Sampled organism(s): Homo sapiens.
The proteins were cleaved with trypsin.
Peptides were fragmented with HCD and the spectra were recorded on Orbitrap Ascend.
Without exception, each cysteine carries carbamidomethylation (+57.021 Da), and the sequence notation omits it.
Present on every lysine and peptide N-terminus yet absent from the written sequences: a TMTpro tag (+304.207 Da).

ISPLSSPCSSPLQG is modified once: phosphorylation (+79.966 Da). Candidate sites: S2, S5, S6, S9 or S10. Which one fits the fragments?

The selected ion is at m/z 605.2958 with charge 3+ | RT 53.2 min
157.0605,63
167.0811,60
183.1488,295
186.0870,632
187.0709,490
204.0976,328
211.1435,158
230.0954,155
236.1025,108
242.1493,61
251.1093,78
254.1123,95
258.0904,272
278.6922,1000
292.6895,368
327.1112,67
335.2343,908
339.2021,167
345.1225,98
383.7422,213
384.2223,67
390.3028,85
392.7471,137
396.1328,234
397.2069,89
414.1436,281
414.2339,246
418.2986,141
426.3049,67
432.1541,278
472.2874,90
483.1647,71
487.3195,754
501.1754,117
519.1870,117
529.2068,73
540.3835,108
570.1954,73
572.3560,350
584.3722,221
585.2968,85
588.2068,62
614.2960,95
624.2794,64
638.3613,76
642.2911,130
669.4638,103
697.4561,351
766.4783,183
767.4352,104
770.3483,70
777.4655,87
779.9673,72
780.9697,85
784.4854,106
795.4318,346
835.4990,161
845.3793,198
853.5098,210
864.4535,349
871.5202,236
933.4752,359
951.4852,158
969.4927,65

Looking at b(2) at 585.2968 and b(4) at 795.4318, the match is with S2, not with S5. The assignment to S2 agrees with b(2) at 585.2968 and b(4) at 795.4318, while the assignment to S6 does not. The modification must be on S2, not on S9, to fit b(2) at 585.2968, b(4) at 795.4318 and y(8) at 845.3793. Site assignment: S2 (IS[+79.9663]PLSSPCSSPLQG).

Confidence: firm
Ion assignments: 186.0870 (y(2)-H2O), 187.0709 (y(2)-NH3), 204.0976 (y(2)), 327.1112 (internal SPC-H2O), 339.2021 (internal PLQ), 345.1225 (internal SPC), 390.3028 (a(1)), 397.2069 (y(4)-NH3), 414.2339 (y(4)), 418.2986 (b(1)), 432.1541 (internal SSPC), 487.3195 (b(2)-H3PO4), 529.2068 (internal PCSSP), 584.3722 (b(3)-H3PO4), 585.2968 (b(2)), 642.2911 (internal PLSSPC), 697.4561 (b(4)-H3PO4), 767.4352 (a(4)), 784.4854 (b(5)-H3PO4), 795.4318 (b(4)), 845.3793 (y(8)), 864.4535 (b(5)-H2O), 871.5202 (b(6)-H3PO4), 951.4852 (b(6)-H2O), 969.4927 (b(6))